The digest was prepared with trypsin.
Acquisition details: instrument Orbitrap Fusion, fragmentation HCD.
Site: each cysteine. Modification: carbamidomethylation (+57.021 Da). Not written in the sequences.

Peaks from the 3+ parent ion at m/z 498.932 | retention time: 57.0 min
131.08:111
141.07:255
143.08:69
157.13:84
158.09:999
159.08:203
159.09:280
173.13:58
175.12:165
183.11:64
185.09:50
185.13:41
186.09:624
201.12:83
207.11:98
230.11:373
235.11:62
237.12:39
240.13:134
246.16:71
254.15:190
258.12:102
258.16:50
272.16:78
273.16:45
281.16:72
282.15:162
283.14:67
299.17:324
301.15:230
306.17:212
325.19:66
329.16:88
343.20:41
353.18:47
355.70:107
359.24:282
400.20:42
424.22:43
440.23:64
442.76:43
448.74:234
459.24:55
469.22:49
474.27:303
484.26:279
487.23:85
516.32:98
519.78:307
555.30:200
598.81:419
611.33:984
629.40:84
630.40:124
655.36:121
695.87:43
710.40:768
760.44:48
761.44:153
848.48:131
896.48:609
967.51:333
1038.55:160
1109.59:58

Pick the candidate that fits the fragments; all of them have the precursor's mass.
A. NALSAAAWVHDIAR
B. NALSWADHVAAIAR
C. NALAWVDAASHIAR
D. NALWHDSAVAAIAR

Result: A, NALSAAAWVHDIAR. Per candidate, the matched b and y ions number 20 for A, 9 for B, 7 for C and 7 for D.

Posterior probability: 99%
Labelled peaks: a2 158.09, y5 611.33, y6 710.40, b2 186.09, y7 896.48, y11^2+ 598.81, int(SAA) 230.11, y8 967.51, b3 299.17, y9^2+ 519.78, y4 474.27, y3 359.24, W immonium 159.09, y8^2+ 484.26, int(SA-H2O) 141.07, y7^2+ 448.74, int(SAAA) 301.15, y5^2+ 306.17, int(SA) 159.08, y10^2+ 555.30, int(ALS-H2O) 254.15, y1 175.12, b3-NH3 282.15, y9 1038.55, y12^2+ 655.36, int(SA-CO) 131.08, y6^2+ 355.70, int(AW) 258.12, int(AAW) 329.16, int(AL-CO) 157.13, int(LS) 201.12, int(ALS) 272.16, b3-H2O 281.16, y2 246.16, int(AA) 143.08, y7-NH3^2+ 440.23, int(LS-H2O) 183.11, int(LS-CO) 173.13, y10 1109.59, int(AAAW) 400.20, int(AL) 185.13, int(ALSA) 343.20